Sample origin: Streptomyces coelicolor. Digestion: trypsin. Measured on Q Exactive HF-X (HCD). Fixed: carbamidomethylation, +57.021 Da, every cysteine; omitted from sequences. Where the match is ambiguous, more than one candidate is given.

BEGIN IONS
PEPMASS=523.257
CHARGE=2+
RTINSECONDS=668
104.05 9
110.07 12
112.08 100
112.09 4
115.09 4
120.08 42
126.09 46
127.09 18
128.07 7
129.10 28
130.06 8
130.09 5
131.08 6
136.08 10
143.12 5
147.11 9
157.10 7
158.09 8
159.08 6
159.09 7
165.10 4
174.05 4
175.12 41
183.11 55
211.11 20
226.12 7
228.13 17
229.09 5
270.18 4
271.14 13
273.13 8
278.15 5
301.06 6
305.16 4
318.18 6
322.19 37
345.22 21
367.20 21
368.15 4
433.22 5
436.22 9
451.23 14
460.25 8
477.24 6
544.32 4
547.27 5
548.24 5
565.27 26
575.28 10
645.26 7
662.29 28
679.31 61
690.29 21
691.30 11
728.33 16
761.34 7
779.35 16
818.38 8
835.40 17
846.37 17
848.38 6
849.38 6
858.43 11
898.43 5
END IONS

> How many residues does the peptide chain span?
Peptide length = 8 residues.

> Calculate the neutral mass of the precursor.
The m/z less the proton mass (1.00728), all multiplied by 2, is 1044.499 Da.

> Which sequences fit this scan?
- FK(+42.01)YESAMK (0.99)

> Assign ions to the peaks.
104.05: Imm-M | 120.08: Imm-F | 126.09: Imm-K(ac)-NH3 | 129.10: y1-H2O | 130.09: y1-NH3 | 136.08: Imm-Y | 143.12: Imm-K(ac) | 147.11: y1 | 278.15: y2 | 318.18: b2 | 436.22: y4 | 548.24: y5-NH3 | 565.27: y5 | 679.31: b5-H2O | 728.33: y6 | 898.43: y7

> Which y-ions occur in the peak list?
y1, y2, y4, y5, y6 and y7.

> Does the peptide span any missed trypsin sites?
Missed sites: 0.